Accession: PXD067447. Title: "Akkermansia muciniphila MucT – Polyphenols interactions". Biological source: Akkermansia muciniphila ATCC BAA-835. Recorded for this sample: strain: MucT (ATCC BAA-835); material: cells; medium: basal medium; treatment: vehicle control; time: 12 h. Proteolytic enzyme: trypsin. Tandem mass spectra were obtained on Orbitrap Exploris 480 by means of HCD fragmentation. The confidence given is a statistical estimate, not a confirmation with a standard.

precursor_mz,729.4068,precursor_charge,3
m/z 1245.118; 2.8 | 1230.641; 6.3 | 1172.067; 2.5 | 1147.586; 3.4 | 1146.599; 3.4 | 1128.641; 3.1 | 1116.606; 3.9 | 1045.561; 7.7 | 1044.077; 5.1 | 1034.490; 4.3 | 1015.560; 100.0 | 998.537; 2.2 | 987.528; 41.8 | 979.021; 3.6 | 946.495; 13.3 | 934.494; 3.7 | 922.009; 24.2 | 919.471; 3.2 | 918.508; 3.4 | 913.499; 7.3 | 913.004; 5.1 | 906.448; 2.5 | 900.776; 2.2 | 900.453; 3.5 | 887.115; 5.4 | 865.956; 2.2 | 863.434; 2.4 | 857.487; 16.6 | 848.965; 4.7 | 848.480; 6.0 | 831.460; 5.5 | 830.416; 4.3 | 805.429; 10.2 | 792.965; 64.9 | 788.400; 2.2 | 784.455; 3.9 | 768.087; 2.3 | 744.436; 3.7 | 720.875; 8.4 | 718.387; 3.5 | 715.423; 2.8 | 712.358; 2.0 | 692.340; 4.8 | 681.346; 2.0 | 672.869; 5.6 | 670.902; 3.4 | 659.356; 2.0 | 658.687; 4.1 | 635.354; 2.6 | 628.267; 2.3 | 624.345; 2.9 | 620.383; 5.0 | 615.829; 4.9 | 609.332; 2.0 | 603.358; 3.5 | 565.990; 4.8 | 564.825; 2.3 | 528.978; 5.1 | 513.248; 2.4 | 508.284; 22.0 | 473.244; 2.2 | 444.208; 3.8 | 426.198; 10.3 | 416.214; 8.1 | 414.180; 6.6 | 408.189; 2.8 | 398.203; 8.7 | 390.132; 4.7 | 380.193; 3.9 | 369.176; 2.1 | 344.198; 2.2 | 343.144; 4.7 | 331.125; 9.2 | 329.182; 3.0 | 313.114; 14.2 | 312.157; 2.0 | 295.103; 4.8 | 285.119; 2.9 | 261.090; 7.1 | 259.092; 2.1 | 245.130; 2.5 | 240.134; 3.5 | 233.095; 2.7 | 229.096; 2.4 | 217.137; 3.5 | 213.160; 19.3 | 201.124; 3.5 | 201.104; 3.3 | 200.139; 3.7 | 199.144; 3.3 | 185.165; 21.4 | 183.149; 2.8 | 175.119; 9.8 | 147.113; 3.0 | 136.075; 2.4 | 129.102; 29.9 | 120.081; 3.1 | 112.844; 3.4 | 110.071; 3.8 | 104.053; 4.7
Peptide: VLMEEPFTPKELKEAIRR (high, 99%)
Elemental formula: C98H164N26O28S
Calculated mass: 2185.1929 Da
Mass error: +2.6 ppm
Matched intensity: 37%
Bonds covered: 9 of 17
Protein match: Elongation factor G (fusA, B2UMU2)
Neutral mass: 2185.199 Da
Stretches of unproven order: P9-R17
Fragment annotation: [(792.965, "y(13)++"), (987.528, "y(16)++"), (922.009, "y(15)++"), (185.165, "a(2)+"), (213.160, "b(2)+"), (857.487, "y(14)++"), (175.119, "y(1)+"), (913.499, "y(15)-NH3++"), (848.480, "y(14)-H2O++"), (913.004, "y(15)-H2O++"), (1044.077, "y(17)++"), (620.383, "y(10)++"), (390.132, "internal-MEE"), (848.965, "y(14)-NH3++"), (104.053, "M immonium"), (658.687, "y(16)+++"), (784.455, "y(13)-NH3++"), (744.436, "y(12)++"), (979.021, "y(16)-NH3++"), (670.902, "y(11)++"), (120.081, "F immonium"), (329.182, "internal-KEA"), (863.434, "b(15)-NH3++"), (473.244, "b(4)+"), (344.198, "b(3)+")]